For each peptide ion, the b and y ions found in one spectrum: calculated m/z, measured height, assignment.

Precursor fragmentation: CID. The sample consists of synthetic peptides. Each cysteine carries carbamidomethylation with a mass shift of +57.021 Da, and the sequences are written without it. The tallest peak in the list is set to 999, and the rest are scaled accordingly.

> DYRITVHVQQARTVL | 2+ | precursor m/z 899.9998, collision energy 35
734.3944 10 b(12)²⁺
834.4525 30 b(14)²⁺
842.4863 999 y(14)²⁺
1051.6007 30 y(9)
1251.7168 20 y(11)
1364.8009 20 y(12)

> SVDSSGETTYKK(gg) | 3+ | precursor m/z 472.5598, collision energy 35
187.1077 90 b(2)
261.1557 10 y(1)
302.1347 20 b(3)
327.1845 10 y(4)²⁺
377.7083 20 y(5)²⁺
389.1667 20 b(4)
514.2563 50 y(8)²⁺
552.3140 30 y(3)
557.7724 50 y(9)²⁺
615.2858 999 y(10)²⁺
653.3617 20 y(4)
754.4094 20 y(5)

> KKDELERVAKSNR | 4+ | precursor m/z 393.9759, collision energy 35
129.1022 80 b(2)²⁺
175.1190 30 y(1)
188.6006 30 y(3)²⁺
252.6481 20 y(4)²⁺
277.5034 70 y(7)³⁺
289.1619 30 y(2)
337.7008 10 y(6)²⁺
357.2049 20 b(9)³⁺
358.2122 260 y(9)³⁺
372.2242 40 b(3)
376.1939 180 y(3)
401.2264 120 y(10)³⁺
415.7514 40 y(7)²⁺
428.9138 20 b(11)³⁺
439.5688 340 y(11)³⁺
480.2727 80 y(8)²⁺
482.2671 999 y(12)³⁺
499.7851 20 b(8)²⁺
501.2667 20 b(4)
504.2889 30 y(4)
535.3036 40 b(9)²⁺
536.8147 90 y(9)²⁺
599.3511 60 b(10)²⁺
601.3360 60 y(10)²⁺
658.8495 150 y(11)²⁺

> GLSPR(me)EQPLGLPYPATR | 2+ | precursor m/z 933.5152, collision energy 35
276.1666 20 y(2)
355.1976 20 b(4)
440.2378 20 b(8)²⁺
444.2565 190 y(4)
494.2847 50 y(9)²⁺
525.3143 90 b(5)
542.8111 40 y(10)²⁺
581.8326 50 b(11)²⁺
606.8404 40 y(11)²⁺
607.3198 50 y(5)
630.3589 20 b(12)²⁺
654.3569 230 b(6)
671.3617 40 y(12)²⁺
704.3726 759 y(6)
756.4201 70 y(13)²⁺
782.4155 150 b(7)
804.9465 719 y(14)²⁺
817.4567 100 y(7)
846.4594 50 b(16)²⁺
848.4625 260 y(15)²⁺
874.4781 320 y(8)
879.4683 60 b(8)
905.0045 70 y(16)²⁺
987.5622 50 y(9)
992.5524 140 b(9)
1049.5739 150 b(10)
1084.6150 999 y(10)
1162.6578 619 b(11)
1212.6736 340 y(11)
1259.7107 50 b(12)
1341.7162 390 y(12)
1422.7739 440 b(13)
1590.8639 40 b(15)
1691.9115 90 b(16)
1695.9177 60 y(15)

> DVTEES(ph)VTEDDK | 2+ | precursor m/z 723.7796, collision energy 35
215.1026 70 b(2)
262.1397 130 y(2)
316.1503 100 b(3)
353.6663 20 y(6)²⁺
377.1667 220 y(3)
437.1655 20 y(7)²⁺
445.1929 120 b(4)
501.6868 40 y(8)²⁺
506.2093 340 y(4)
566.2081 50 y(9)²⁺
574.2355 160 b(5)
607.2570 929 y(5)
616.7319 969 y(10)²⁺
666.2662 220 y(11)²⁺
706.3254 999 y(6)
840.3022 30 b(7)
873.3237 270 y(7)
941.3500 70 b(8)
1002.3663 190 y(8)
1070.3926 60 b(9)
1131.4089 90 y(9)
1185.4194 110 b(10)
1232.4565 300 y(10)
1300.4464 60 b(11)